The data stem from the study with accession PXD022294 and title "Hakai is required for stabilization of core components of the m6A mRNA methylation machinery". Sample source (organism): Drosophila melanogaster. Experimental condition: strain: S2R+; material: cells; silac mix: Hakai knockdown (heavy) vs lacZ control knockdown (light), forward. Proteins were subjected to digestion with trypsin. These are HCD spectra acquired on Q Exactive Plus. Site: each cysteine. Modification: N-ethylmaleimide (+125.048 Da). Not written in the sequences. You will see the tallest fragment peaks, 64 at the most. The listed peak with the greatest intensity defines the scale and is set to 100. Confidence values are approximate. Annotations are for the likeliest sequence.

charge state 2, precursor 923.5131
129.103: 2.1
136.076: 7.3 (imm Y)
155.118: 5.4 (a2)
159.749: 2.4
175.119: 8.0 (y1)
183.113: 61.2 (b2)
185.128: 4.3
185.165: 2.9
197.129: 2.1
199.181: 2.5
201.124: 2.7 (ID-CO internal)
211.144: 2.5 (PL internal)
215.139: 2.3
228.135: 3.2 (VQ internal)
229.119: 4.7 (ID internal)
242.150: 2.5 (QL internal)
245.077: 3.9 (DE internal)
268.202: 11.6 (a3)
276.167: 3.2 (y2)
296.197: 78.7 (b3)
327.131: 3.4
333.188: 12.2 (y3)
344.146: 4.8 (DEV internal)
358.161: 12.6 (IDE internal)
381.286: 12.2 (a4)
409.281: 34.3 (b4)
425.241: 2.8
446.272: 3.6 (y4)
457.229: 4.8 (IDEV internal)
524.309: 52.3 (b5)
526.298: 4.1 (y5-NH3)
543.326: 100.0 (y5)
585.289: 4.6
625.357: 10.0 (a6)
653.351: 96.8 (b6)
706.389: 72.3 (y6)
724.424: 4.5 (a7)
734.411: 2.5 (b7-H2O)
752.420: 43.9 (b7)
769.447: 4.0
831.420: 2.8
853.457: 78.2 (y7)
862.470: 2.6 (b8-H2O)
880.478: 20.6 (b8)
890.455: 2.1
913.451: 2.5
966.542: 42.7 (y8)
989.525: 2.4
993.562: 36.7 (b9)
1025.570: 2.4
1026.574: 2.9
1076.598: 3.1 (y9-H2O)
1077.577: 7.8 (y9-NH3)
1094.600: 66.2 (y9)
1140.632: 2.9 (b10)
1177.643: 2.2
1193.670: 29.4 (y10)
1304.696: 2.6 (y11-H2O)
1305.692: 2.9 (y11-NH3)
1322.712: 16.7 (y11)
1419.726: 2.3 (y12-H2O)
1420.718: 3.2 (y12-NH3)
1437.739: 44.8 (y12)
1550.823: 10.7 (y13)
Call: (+26.02)-VGIIDEVQLFYPLGTR - strong
Modifications: an acetaldehyde adduct on the N-terminus
Calculated monoisotopic mass: 1845.0036 Da
Precursor mass error: +4.3 ppm
Bonds covered: 14 of 15
Protein match: Tubulin-specific chaperone E (Tbce, A1Z6J5)
Organism: Drosophila melanogaster
Neutral mass: 1845.012 Da